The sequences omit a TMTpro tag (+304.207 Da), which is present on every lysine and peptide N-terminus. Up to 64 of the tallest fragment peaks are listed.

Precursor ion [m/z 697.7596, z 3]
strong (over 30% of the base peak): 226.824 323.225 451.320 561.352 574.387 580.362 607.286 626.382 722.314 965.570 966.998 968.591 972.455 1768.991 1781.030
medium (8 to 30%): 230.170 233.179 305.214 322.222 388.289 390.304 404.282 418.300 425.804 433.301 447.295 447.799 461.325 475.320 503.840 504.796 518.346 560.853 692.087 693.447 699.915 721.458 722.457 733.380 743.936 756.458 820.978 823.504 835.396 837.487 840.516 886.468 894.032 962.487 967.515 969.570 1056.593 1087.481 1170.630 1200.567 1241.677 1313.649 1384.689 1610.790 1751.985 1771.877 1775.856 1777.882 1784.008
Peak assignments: 305.214 -> whole tag; 390.304 -> a1+; 418.300 -> b1+; 425.804 -> b2++; 451.320 -> y1+; 461.325 -> b3++; 518.346 -> b4++; 580.362 -> y2+; 626.382 -> b6++; 692.087 -> p-NH3+++; 693.447 -> y3+; 699.915 -> b7++; 756.458 -> b8++; 820.978 -> b9++; 837.487 -> y9++; 840.516 -> y4+; 1056.593 -> y6+; 1170.630 -> y7+; 1241.677 -> y8+
Leading candidate: LKANSEFLEK
Est. probability: 99%
Calculated mass: 2090.2557 Da; Precursor error: +0.6 ppm; Intensity explained: 24%; Bond coverage: 8 of 9; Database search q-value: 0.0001; Source protein: Putative disulphide-isomerase (Bd1341, Q6MNB8); Position in protein: 362-371; Protein's organism: Bdellovibrio bacteriovorus; Stretches of unproven order: S5-E6

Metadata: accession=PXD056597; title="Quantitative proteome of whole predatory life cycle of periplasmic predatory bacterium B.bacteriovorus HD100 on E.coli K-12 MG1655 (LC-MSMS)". The sample originates from Bdellovibrio bacteriovorus HD100. Experimental condition: strain: HD100 and K-12 MG1655; material: cell pellet; genotype: wild type; medium: Ca/HEPES buffer. Proteins were subjected to digestion with trypsin. Mass spectrometer: Orbitrap Fusion Lumos.